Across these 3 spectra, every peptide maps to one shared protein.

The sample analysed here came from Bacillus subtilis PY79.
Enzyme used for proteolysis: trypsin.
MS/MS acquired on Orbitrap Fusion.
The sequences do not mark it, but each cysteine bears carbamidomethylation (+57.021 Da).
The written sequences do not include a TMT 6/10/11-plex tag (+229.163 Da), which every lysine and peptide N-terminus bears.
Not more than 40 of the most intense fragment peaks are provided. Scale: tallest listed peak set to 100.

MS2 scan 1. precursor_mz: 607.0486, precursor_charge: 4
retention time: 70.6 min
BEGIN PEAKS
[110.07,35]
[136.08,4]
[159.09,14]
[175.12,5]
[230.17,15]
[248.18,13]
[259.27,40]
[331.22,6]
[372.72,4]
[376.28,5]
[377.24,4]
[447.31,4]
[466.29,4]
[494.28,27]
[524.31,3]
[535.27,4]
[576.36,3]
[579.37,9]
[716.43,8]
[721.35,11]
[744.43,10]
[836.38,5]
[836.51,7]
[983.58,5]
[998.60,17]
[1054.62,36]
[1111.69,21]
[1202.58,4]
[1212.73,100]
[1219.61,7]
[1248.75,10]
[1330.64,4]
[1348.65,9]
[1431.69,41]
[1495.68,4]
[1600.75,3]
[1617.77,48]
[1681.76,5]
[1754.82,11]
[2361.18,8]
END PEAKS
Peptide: TYLHWM(ox)ENIRDWCISR (0.99)
Ions assigned: 1617.77 is y12-CH4SO | 1431.69 is y11-CH4SO | 110.07 is imm. H | 494.28 is b2 | 230.17 is whole tag | 159.09 is imm. W | 1754.82 is y13-CH4SO | 721.35 is y5 | 744.43 is b4 | 1348.65 is y10 | 579.37 is a3 | 716.43 is a4 | 1219.61 is y9 | 331.22 is b1 | 175.12 is y1 | 836.38 is y6 | 1681.76 is y12 | 466.29 is a2 | 136.08 is imm. Y | 372.72 is b4^2 | 1330.64 is y10-H2O | 1495.68 is y11 | 535.27 is y4 | 1202.58 is y9-NH3

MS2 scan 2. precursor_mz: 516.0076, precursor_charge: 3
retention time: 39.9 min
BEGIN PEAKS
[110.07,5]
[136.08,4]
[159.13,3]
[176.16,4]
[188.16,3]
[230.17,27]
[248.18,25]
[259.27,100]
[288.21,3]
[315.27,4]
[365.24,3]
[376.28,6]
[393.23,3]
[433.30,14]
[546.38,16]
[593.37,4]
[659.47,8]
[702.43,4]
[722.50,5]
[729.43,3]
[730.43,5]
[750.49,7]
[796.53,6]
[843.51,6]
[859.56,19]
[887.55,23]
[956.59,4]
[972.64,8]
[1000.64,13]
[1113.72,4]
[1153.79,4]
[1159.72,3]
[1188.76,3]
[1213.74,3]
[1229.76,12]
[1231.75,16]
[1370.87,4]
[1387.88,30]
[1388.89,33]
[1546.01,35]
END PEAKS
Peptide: YKHLIGK (0.99)
Ions assigned: 1546.01 is prec | 230.17 is whole tag | 887.55 is b3 | 859.56 is a3 | 546.38 is y3 | 433.30 is y2 | 1000.64 is b4 | 659.47 is y4 | 972.64 is a4 | 750.49 is b2 | 796.53 is y5 | 376.28 is y1 | 722.50 is a2 | 110.07 is imm. H | 1153.79 is y6 | 1113.72 is b5 | 136.08 is imm. Y | 393.23 is b1 | 365.24 is a1

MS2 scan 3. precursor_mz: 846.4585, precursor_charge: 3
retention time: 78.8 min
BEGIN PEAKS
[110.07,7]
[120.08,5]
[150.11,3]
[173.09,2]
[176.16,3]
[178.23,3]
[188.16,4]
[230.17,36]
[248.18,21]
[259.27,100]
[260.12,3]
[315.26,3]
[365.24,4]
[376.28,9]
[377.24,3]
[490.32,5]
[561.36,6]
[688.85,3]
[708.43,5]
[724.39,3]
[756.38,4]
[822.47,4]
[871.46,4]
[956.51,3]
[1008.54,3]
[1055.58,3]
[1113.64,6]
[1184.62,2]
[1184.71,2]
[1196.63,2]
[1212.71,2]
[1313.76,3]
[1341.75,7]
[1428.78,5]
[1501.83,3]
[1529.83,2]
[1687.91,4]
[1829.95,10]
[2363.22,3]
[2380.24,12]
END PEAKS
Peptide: FSYEKVESTWNFANK (0.99)
Ions assigned: 230.17 is whole tag | 1829.95 is b11 | 376.28 is y1 | 1341.75 is b7 | 561.36 is y3 | 1113.64 is b5 | 708.43 is y4 | 490.32 is y2 | 120.08 is imm. F | 1428.78 is b8 | 756.38 is b4 | 822.47 is y5 | 1008.54 is y6 | 1501.83 is a9 | 1313.76 is a7 | 377.24 is b1 | 1212.71 is b6 | 1529.83 is b9 | 1184.71 is a6 | 1196.63 is y8

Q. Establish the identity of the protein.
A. Valine--tRNA ligase (valS, Q05873).

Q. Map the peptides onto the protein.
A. YKHLIGK (242-248), TYLHWMENIRDWCISR (395-410), FSYEKVESTWNFANK (564-578).

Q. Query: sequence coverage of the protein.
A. 38 of 880 residues (4%).